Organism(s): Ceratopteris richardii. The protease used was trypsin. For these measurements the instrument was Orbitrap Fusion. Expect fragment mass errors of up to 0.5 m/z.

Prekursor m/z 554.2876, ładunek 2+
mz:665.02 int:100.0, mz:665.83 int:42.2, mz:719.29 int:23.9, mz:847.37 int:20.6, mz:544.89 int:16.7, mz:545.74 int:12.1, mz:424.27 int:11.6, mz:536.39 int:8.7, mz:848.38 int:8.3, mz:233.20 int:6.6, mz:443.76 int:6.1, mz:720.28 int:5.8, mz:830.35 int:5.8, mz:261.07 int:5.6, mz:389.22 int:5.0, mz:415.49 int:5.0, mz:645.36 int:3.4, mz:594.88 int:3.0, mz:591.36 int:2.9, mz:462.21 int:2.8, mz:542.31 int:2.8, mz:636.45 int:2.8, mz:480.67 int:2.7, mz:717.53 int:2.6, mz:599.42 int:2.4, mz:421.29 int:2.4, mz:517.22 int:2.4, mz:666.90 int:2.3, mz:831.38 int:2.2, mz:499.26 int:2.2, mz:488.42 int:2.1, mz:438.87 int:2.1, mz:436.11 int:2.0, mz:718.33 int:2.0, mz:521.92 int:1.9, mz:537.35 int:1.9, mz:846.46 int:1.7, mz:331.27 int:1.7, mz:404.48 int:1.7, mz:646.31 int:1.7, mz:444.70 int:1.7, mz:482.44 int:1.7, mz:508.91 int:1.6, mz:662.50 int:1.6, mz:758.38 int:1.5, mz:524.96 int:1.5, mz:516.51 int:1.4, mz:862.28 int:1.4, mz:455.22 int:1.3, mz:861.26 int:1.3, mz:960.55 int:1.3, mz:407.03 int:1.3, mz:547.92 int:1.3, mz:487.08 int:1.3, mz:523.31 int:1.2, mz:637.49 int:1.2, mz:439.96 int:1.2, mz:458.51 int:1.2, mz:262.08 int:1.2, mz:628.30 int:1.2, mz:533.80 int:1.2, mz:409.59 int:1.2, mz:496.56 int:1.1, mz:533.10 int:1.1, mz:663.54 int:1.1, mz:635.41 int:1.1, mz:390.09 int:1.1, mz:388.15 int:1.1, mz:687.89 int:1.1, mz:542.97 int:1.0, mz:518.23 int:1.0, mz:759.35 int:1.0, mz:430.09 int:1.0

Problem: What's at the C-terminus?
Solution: That is lysine (K).

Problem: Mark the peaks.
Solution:
719.29 → y_7
847.37 → y_8
424.27 → y_8²⁺
848.38 → y_8 M+1
233.20 → a_2
720.28 → y_7 M+1
830.35 → y_8-NH3
261.07 → b_2
389.22 → b_3
645.36 → y_6-NH3
591.36 → y_5
462.21 → y_4
480.67 → y_9²⁺
517.22 → b_5
831.38 → y_8-NH3 M+1
499.26 → b_5-H2O
390.09 → b_3 M+1
518.23 → b_5 M+1

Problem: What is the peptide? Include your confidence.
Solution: FLQGAESIDK - high, 99%